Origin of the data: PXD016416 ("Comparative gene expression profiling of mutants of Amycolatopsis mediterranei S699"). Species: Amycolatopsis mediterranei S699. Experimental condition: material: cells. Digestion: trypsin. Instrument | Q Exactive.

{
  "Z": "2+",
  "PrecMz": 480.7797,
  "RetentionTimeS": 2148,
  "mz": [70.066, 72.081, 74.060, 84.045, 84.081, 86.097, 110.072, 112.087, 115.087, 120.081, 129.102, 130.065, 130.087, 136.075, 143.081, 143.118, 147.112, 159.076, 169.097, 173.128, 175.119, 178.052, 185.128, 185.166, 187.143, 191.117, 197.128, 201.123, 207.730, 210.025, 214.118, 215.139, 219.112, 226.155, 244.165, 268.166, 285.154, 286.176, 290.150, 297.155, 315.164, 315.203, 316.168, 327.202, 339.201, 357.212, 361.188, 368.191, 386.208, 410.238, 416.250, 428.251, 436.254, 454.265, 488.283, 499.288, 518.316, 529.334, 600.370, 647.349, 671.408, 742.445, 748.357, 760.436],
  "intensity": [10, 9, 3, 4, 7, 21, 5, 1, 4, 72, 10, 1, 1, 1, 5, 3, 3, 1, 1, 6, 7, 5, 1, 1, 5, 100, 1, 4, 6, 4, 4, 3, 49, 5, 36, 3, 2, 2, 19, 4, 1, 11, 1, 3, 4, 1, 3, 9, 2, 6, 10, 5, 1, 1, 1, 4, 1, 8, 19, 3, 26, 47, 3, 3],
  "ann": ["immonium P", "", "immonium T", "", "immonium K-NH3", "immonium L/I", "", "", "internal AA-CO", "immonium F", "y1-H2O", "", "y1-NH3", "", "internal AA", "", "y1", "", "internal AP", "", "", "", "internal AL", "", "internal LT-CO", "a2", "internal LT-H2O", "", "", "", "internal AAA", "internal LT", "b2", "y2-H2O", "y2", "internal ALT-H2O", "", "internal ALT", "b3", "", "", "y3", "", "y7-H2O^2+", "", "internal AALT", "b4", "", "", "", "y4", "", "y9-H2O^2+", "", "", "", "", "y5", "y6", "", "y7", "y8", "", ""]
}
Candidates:
#1 AFAAALTAPK	0.99
Modifications: none
Monoisotopic mass: 959.5440 Da
Intensity explained: 82%
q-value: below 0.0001
Species: Amycolatopsis mediterranei
Observed mass: 959.545 Da